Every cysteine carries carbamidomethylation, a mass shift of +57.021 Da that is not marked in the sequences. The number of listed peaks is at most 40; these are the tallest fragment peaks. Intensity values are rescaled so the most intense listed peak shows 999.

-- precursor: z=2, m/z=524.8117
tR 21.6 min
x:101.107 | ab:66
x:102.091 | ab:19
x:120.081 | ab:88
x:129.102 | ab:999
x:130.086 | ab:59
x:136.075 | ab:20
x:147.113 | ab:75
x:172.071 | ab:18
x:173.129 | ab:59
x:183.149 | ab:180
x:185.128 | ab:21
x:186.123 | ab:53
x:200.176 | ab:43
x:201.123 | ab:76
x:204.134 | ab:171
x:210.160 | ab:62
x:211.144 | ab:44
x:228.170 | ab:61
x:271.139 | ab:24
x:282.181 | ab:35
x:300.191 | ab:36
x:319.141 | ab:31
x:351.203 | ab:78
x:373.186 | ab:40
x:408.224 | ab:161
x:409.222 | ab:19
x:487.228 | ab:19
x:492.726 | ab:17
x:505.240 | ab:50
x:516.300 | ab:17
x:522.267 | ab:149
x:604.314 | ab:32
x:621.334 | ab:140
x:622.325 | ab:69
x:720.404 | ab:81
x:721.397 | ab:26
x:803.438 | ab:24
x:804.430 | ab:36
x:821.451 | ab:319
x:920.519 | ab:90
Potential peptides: {"KVTVVNGFGK": "firm"}
Mods: none
Chemical formula: C48H81N13O13
Monoisotopic mass: 1047.6077 Da
Mass error: +1.1 ppm
Intensity explained: 88%
Cleavages seen: 9 of 9
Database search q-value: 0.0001
Source protein: Dihydrolipoyl dehydrogenase (lpdA, A0A191W1L6)
Residues: 109-118
Species: Vibrio anguillarum
Observed mass: 1047.609 Da
Residues the ladder does not order: none
Ion assignments: 147.113 [y1]; 204.134 [y2]; 351.203 [y3]; 408.224 [y4]; 522.267 [y5]; 621.334 [y6]; 720.404 [y7]; 821.451 [y8]; 920.519 [y9]; 228.170 [b2]; 129.102 [y1-H2O]; 130.086 [y1-NH3]; 186.123 [y2-H2O]; 505.240 [y5-NH3]; 604.314 [y6-NH3]; 803.438 [y8-H2O]; 804.430 [y8-NH3]; 210.160 [b2-H2O]; 211.144 [b2-NH3]; 101.107 [a1]; 200.176 [a2]; 516.300 [precursor-NH3^2]; 172.071 [int(NG)]; 173.129 [int(VT-CO)]; 201.123 [int(VT)]; 271.139 [int(VNG)]; 282.181 [int(VTV-H2O)]; 300.191 [int(VTV)]; 319.141 [int(NGF)]; 120.081 [imm(F)]

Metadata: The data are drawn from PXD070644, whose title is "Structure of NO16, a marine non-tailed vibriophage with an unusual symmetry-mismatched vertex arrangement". The study covers Vibrio anguillarum and Elsinorevirus NO16. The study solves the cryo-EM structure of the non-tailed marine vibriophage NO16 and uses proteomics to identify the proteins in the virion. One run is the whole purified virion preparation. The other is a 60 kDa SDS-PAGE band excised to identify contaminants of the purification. Sample details: material: SDS-PAGE gel band (60 kDa) of purified phage preparation; extract: in-gel trypsin digestion. For digestion, trypsin was used. MS instrument: Orbitrap Exploris 240 | fragmentation: HCD.